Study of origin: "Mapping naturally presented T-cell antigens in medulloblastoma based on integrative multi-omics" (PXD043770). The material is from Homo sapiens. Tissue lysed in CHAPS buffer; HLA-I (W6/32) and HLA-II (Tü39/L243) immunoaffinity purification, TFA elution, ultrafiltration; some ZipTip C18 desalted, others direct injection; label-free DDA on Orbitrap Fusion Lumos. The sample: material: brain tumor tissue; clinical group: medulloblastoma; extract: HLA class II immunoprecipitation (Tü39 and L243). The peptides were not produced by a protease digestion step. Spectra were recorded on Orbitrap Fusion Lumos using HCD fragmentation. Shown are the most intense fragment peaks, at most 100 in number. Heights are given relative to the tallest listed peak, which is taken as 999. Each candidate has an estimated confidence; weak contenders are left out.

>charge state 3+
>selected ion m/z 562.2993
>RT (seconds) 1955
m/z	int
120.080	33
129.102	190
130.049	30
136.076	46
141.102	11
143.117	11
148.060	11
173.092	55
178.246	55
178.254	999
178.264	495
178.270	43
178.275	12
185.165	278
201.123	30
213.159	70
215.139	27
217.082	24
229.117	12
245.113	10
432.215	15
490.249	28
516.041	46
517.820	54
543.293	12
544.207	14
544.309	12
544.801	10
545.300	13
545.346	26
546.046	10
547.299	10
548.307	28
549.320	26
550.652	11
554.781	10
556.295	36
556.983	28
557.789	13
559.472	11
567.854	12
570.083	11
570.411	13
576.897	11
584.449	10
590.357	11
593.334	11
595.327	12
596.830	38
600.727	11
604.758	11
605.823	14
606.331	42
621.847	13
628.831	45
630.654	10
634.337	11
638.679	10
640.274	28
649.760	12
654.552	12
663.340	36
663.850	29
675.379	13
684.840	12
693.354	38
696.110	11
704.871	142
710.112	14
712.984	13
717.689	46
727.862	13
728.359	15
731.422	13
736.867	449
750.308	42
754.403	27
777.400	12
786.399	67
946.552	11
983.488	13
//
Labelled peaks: 148.06 y1; 490.25 y4; 731.42 y6; 946.55 y8; 547.30 y9^2+; 628.83 y10^2+; 693.35 y11^2+; 736.87 y12^2+; 786.40 y13^2+; 213.16 b2; 130.05 y1-H2O; 596.83 y10-CH4SO^2+; 684.84 y11-NH3^2+; 704.87 y12-CH4SO^2+; 727.86 y12-H2O^2+; 728.36 y12-NH3^2+; 754.40 y13-CH4SO^2+; 777.40 y13-H2O^2+; 185.17 a2; 556.30 prec-H2O^3+; 136.08 Y immonium
Best candidate: LVSEYM[Oxidation]SKKIKVDE (99%)
PTMs: oxidation on M6
Calculated monoisotopic mass: 1683.8753 Da
Mass error: +0.4 ppm
Matched intensity: 33%
Cleavages seen: 9 of 13
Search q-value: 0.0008
From protein: Alcohol dehydrogenase class-3 (ADH5, P11766)
Precursor neutral mass: 1683.876 Da
Residues whose order the peaks leave open: S7-K8, K9-I10, K11-D13